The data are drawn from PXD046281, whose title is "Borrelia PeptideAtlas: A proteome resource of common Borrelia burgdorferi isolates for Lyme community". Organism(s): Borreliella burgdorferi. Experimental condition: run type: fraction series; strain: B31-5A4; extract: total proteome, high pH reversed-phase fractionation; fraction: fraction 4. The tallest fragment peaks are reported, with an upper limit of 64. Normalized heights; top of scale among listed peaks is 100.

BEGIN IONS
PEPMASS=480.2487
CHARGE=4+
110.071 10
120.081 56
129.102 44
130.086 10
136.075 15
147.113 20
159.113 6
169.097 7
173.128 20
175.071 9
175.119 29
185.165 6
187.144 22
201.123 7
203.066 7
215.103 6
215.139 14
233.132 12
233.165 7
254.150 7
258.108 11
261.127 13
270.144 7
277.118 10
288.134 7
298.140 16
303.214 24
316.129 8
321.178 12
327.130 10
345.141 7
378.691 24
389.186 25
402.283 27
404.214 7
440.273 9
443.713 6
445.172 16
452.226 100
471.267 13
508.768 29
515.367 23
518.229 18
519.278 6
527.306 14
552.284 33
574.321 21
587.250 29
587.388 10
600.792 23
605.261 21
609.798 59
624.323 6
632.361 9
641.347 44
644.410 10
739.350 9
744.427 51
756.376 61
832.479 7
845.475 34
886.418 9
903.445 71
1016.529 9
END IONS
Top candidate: no peptide assigned
Observed mass: 1916.966 Da